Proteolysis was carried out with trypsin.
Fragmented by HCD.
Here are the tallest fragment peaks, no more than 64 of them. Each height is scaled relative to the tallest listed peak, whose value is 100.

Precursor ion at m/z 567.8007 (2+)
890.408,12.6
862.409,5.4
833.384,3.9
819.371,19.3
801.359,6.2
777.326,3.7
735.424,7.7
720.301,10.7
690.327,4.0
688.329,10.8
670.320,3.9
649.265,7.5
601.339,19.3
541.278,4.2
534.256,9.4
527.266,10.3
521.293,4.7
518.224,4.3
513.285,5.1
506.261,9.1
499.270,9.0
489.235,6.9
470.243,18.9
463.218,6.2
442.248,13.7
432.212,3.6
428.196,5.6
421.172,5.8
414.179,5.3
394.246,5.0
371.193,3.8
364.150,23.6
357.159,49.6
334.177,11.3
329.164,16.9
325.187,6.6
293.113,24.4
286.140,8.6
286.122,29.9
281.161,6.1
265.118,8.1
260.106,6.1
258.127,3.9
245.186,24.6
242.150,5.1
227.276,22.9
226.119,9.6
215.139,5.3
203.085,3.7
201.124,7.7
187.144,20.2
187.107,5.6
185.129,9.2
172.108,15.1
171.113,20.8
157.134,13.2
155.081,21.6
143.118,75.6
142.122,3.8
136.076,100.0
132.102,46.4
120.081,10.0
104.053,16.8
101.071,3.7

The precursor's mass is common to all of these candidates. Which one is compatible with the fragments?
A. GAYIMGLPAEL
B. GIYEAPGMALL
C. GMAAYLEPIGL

B
Matched fragment ions of the b and y series: 1 for A, 10 for B and 3 for C.

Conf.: high, 99%
Peak annotations:
132.102 y1+ +L
245.186 y2+ +L
601.339 y6+
171.113 b2+ +GI
334.177 b3+ +Y
463.218 b4+ +E
534.256 b5+ +A
688.329 b7+ +PG
819.371 b8+ +M
890.408 b9+ +A
670.320 b7-H2O+
801.359 b8-H2O+
143.118 a2+
506.261 a5+
862.409 a9+
155.081 internal PG
157.134 internal AL-CO
185.129 internal AL
203.085 internal MA
226.119 internal APG
260.106 internal GMA
265.118 internal YE-CO
286.122 internal PGM
293.113 internal YE
357.159 internal APGM
364.150 internal YEA
470.243 internal PGMAL
104.053 M immonium
136.076 Y immonium